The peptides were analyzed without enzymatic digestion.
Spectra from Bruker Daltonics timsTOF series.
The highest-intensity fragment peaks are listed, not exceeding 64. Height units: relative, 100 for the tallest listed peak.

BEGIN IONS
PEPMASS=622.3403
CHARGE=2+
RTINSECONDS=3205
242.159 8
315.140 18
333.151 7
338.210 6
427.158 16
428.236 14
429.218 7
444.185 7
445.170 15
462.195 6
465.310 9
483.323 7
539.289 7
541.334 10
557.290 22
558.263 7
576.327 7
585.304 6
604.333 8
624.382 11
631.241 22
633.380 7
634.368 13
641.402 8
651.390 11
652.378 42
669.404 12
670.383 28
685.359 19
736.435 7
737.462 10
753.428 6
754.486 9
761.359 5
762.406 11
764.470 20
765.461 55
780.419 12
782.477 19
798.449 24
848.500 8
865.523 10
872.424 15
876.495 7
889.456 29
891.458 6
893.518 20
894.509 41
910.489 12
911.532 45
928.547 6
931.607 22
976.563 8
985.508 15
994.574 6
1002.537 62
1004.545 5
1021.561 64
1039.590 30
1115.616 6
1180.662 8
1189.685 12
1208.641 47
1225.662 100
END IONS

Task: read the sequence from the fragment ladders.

The neutral mass is 1242.666 Da for the 2+ precursor at m/z 622.3403.

y ions in order from the C-terminus, measured from water plus a proton (19.018):
y2 333.151: +314.133 = a gap consistent with Q + W
y3 462.195: +129.044 = E
y5 761.359: +299.164 = a gap consistent with L/I + W
y6 889.456: +128.097 = K
y7 1002.537: +113.081 = L/I
y8 1115.616: +113.079 = L/I
The last y ion falls 128.06 short of MH+, which corresponds to Q

Reading the b ions from the N-terminus, with a proton (1.007) as the start:
b(n) 483.323: +482.316 = an open gap
b(n) 669.404: +186.081 = W
b(n) 782.477: +113.073 = L/I
b(n) 911.532: +129.055 = E
b(n) 1039.590: +128.058 = Q
Taking water and the last b ion from MH+ leaves 186.07 = W

The peptide matched here is QILKWIEQW; its mass is calculated as 1242.676 Da. Telling L from I takes more than these masses.

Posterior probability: 99%
Ions assigned: 315.14 -> y2-H2O; 333.15 -> y2; 338.21 -> b3-NH3; 429.22 -> WIE internal; 444.19 -> y3-H2O; 445.17 -> y3-NH3; 462.20 -> y3; 465.31 -> b4-H2O; 483.32 -> b4; 641.40 -> a5; 651.39 -> b5-H2O; 652.38 -> b5-NH3; 669.40 -> b5; 754.49 -> a6; 761.36 -> y5; 764.47 -> b6-H2O; 765.46 -> b6-NH3; 782.48 -> b6; 872.42 -> y6-NH3; 889.46 -> y6; 893.52 -> b7-H2O; 894.51 -> b7-NH3; 911.53 -> b7; 985.51 -> y7-NH3; 1002.54 -> y7; 1039.59 -> b8; 1115.62 -> y8